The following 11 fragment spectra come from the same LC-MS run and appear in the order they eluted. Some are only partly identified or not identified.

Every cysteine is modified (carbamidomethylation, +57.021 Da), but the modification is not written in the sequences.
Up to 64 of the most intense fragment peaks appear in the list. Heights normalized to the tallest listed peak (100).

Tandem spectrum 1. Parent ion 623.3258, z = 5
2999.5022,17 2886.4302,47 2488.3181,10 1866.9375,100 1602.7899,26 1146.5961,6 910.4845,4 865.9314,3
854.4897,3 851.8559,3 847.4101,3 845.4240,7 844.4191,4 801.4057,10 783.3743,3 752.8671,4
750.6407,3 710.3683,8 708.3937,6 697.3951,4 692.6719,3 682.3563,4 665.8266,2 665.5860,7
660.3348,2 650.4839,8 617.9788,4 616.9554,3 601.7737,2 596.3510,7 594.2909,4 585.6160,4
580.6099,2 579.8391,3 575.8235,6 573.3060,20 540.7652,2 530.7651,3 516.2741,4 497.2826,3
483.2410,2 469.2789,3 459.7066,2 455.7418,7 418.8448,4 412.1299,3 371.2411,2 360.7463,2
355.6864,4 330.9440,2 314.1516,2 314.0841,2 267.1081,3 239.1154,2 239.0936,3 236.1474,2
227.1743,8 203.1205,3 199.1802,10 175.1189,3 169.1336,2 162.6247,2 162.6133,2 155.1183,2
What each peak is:
175.12	y(1) +R
573.31	y(6)
710.37	y(7) +H
355.69	y(7)(2+)
910.48	y(9) +TV
455.74	y(9)(2+)
1146.60	y(11) +HV
708.39	y(14)(2+) +GVL
2886.43	y(27)
2999.50	y(28) +L
227.17	b(2) +IL
585.62	b(16)(3+)
199.18	a(2)
Proposed peptide: ILLDHGQEHTVETSHGVLHVTVHGAGNVR [good]

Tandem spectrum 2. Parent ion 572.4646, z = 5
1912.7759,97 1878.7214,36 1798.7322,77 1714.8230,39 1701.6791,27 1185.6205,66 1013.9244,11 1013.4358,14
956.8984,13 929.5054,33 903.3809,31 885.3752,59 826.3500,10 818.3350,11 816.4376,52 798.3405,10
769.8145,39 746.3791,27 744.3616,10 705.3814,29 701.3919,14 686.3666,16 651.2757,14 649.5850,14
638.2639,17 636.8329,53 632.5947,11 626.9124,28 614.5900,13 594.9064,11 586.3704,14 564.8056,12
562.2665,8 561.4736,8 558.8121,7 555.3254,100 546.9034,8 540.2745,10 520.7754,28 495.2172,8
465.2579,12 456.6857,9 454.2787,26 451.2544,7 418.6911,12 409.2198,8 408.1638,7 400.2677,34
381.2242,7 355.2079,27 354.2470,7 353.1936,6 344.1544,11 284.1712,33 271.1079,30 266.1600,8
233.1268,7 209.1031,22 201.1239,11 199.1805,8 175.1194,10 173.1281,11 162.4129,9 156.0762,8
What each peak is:
284.17	y(2) +HK
355.21	y(3) +A
454.28	y(4) +V
555.33	y(5) +T
686.37	y(6) +M
614.59	b(17)(3+)
1912.78	b(18) +A
956.90	b(18)(2+)
638.26	b(18)(3+)
1013.44	b(19)(2+) +I
266.16	y(2)-18
929.51	y(8)-17
564.81	y(10)-18(2+)
409.22	TVAH internal
Proposed peptide: NPYGNDDGGRNNSDHVEAIFMTVAHK [good]
Probable co-eluting peptide: DLHESSFSLSGAQIDDSVPKR (4+, m/z 572.78): y(1) 175.12, y(3) 400.27, b(4) 495.22, y(5) 586.37, y(6) 701.39, b(8) 903.38, y(11) 1185.62

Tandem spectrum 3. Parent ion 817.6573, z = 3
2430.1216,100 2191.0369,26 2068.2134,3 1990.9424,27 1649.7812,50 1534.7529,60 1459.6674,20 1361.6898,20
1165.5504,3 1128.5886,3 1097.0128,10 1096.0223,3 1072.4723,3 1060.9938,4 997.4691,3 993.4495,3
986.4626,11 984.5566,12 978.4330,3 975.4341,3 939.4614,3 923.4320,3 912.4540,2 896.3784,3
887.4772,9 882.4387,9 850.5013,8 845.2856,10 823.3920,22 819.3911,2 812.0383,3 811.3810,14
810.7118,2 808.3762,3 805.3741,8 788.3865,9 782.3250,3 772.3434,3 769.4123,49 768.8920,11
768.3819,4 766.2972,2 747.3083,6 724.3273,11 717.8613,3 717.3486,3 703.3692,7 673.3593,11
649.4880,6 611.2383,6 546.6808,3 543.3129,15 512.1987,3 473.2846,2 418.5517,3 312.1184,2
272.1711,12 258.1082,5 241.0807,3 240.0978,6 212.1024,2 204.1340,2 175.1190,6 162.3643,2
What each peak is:
175.12	y(1) +R
272.17	y(2) +P
845.29	y(7)
611.24	b(6)
724.33	b(7) +I
823.39	b(8) +V
986.46	b(9) +Y
747.31	b(13)(2+)
975.43	y(9)-98
1072.47	y(10)-98
805.37	b(8)-18
Proposed peptide: TDHGAEIVYQS[+79.9663]PDISM[+15.9949]DGS[+79.9663]PR [fair]; else TDHGAEIVYQS[+79.9663]PDIS[+79.9663]M[+15.9949]DGSPR [speculative]

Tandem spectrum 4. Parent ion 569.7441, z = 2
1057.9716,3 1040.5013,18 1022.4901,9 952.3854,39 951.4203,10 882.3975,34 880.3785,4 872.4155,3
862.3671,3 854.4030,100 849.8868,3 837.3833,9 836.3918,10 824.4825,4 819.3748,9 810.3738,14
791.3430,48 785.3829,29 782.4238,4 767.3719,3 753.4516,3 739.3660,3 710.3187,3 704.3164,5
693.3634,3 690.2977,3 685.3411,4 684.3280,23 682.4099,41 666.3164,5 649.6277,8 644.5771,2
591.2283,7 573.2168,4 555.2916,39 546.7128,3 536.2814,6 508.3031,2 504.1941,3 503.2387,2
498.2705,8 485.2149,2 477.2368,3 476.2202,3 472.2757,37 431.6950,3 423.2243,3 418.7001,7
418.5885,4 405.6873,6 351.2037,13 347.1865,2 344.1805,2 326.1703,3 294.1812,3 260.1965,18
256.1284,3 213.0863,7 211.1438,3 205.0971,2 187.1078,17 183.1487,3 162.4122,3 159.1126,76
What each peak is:
294.18	y(2) +FK
351.20	y(3) +G
498.27	y(4) +F
555.29	y(5) +G
684.33	y(6) +E
785.38	y(7) +T
952.39	y(8) +S[+79.9663]
187.11	b(2) +SV
767.37	y(7)-18
854.40	y(8)-98
477.24	y(9)-98(2+)
256.13	b(3)-98
159.11	a(2)
205.10	GF internal
Proposed peptide: SVS[+79.9663]TEGFGFK [firm]

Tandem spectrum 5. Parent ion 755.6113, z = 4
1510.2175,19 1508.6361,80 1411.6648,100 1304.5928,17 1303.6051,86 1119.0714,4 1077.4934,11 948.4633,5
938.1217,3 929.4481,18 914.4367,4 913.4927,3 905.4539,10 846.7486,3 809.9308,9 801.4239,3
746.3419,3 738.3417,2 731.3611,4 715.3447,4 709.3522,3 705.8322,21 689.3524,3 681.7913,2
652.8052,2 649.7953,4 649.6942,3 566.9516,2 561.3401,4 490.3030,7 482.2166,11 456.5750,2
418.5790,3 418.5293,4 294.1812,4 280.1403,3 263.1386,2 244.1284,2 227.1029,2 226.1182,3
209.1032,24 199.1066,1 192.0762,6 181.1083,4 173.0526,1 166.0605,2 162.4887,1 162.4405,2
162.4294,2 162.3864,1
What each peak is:
294.18	y(2) +FK
490.30	y(4) +PV
561.34	y(5) +A
948.46	y(8) +EEE
1303.61	y(11) +PEE
209.10	b(2) +AH
280.14	b(3) +A
809.93	b(15)-98(2+)
181.11	a(2)
1510.22	precursor(2+)
Proposed peptide: AHALS[+79.9663]RISDESLDKIPEEEEEAPVFK [speculative]; else AHALSRISDES[+79.9663]LDKIPEEEEEAPVFK [speculative]; else AHALSRIS[+79.9663]DESLDKIPEEEEEAPVFK [speculative]

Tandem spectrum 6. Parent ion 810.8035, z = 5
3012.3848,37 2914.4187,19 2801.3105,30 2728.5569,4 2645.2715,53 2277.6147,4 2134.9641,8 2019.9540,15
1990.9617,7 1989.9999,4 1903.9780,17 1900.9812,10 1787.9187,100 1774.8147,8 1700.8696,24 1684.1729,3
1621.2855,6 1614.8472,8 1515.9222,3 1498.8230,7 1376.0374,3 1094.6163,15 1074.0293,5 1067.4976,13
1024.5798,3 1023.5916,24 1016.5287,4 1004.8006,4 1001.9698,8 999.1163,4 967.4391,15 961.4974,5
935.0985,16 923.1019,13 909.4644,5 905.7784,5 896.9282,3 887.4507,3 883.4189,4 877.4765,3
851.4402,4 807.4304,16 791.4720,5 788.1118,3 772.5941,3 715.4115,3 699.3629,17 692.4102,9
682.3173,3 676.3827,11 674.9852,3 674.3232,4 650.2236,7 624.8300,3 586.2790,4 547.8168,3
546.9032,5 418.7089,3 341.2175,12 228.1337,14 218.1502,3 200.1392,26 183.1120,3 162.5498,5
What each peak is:
218.15	y(2) +AK
699.36	y(7)
1023.59	y(10) +PVK
1094.62	y(11) +A
547.82	y(11)(2+)
676.38	y(14)(2+) +SAV
1498.82	y(15) +F
807.43	y(16)(2+) +D
1700.87	y(17) +S
1787.92	y(18) +S
1900.98	y(19) +L
1774.81	b(16)
1001.97	b(18)(2+) +LD
200.14	y(2)-18
Proposed peptide: [-17.0265]-QKDVKPKPTSIDDS[+79.9663]TALDM[+15.9949]LSSDFSAVAPVKPSAPEAK [speculative]; else [-17.0265]-QKDVKPKPTS[+79.9663]IDDSTALDM[+15.9949]LSSDFSAVAPVKPSAPEAK [speculative]; else [-17.0265]-QKDVKPKPT[+79.9663]SIDDSTALDM[+15.9949]LSSDFSAVAPVKPSAPEAK [speculative]; else [-17.0265]-QKDVKPKPTSIDDST[+79.9663]ALDM[+15.9949]LSSDFSAVAPVKPSAPEAK [speculative]

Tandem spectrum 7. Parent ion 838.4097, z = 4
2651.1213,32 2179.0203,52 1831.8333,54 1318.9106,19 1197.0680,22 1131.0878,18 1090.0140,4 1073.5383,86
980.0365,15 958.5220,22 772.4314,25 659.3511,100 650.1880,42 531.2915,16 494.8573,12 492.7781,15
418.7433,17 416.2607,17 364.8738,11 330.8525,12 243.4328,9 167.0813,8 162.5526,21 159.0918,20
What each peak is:
416.26	y(3) +QIR
531.29	y(4) +D
659.35	y(5) +Q
772.43	y(6) +L
958.52	y(7) +W
1073.54	y(8) +D
2179.02	b(20)
1090.01	b(20)(2+)
1197.07	b(22)(2+) +VD
159.09	W immonium
Proposed peptide: DKPWHICASDAVKGEGLQEGVDWLQDQIR [good]

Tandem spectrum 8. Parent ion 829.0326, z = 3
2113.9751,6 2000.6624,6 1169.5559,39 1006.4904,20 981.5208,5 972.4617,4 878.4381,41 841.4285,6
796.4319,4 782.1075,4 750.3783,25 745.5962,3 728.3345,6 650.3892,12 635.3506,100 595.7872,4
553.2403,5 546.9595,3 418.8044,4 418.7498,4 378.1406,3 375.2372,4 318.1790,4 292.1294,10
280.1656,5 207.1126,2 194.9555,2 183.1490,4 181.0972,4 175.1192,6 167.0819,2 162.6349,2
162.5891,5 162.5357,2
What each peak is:
175.12	y(1) +R
375.24	y(3) +SI
635.35	y(5) +PY
318.18	y(5)(2+)
750.38	y(6) +D
878.44	y(7) +Q
1006.49	y(8) +Q
1169.56	y(9) +Y
728.33	b(7)-98
841.43	b(8)-98
207.11	a(2)
292.13	YQ internal
378.14	LS[+79.9663]P internal
Proposed peptide: AYQS[+79.9663]PQALS[+79.9663]PIYQQDPYSIR [good]

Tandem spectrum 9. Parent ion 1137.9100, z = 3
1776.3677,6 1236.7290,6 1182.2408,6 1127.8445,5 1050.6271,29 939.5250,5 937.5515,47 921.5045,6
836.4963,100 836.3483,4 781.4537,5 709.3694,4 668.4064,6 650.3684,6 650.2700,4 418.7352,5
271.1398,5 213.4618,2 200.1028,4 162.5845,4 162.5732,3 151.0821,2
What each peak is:
668.41	y(6)
836.50	y(8) +PA
937.55	y(9) +T
1050.63	y(10) +L
1236.73	y(12) +SV
200.10	b(2) +AQ
271.14	b(3) +A
781.45	b(8)
939.53	b(10) +SA
Proposed peptide: AQAVLQAVSAVQEGGS[+79.9663]PSSAAGESVLTPAPSPVLR [tentative]; else AQAVLQAVSAVQEGGSPSS[+79.9663]AAGESVLTPAPSPVLR [speculative]; else AQAVLQAVSAVQEGGSPS[+79.9663]SAAGESVLTPAPSPVLR [speculative]

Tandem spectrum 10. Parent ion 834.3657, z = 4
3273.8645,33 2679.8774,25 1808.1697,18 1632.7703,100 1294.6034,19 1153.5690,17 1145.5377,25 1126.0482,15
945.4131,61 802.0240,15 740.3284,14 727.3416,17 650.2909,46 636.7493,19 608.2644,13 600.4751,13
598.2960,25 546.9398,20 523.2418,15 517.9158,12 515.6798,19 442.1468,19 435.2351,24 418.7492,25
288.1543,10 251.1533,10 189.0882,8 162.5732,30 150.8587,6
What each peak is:
435.24	y(3) +PYR
598.30	y(4) +Y
727.34	y(5) +E
945.41	y(7) +SM
1145.54	y(9) +SL
1632.77	y(13)
442.15	b(6)(2+)
515.68	b(7)(2+) +F
636.75	b(9)(2+) +IE
523.24	b(8)-98(2+)
288.15	SLS internal
Proposed peptide: HCRS[+79.9663]FDFIESLDDPKDFSLSMEYPYR [good]

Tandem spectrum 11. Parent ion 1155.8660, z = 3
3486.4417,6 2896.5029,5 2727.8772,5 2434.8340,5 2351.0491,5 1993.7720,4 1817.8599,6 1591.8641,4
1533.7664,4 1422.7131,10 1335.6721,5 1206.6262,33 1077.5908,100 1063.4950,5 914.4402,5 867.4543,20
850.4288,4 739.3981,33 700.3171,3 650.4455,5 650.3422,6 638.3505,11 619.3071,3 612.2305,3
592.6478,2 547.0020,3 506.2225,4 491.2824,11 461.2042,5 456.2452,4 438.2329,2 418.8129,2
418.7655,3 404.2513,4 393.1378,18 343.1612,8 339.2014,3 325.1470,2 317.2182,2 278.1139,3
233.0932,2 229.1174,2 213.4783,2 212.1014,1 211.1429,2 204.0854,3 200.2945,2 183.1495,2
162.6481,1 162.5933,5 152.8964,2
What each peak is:
317.22	y(3) +GLK
404.25	y(4) +S
491.28	y(5) +S
638.35	y(6) +F
739.40	y(7) +T
867.45	y(8) +Q
1077.59	y(10) +PL
1206.63	y(11) +E
1335.67	y(12) +E
1422.71	y(13) +S
278.11	b(2) +YN
393.14	b(3) +D
506.22	b(4) +L
619.31	b(5) +L
1063.50	b(9)
850.43	y(8)-17
1817.86	b(16)-98
183.15	PL-28 internal
211.14	PL internal
229.12	DL internal
339.20	PLQ internal
343.16	NDL internal
456.25	NDLL internal
Proposed peptide: YNDLLTLDDLENLTS[+79.9663]DQSEEPLQTFSSGLK [tentative]; else YNDLLTLDDLENLT[+79.9663]SDQSEEPLQTFSSGLK [tentative]

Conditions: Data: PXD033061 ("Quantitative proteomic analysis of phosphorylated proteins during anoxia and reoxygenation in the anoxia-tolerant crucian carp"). Taxonomy: Carassius carassius. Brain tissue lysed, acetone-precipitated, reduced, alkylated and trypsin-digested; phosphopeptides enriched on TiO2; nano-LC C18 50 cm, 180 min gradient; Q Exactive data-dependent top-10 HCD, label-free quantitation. Digestion enzyme: trypsin. Spectra were acquired on Q Exactive.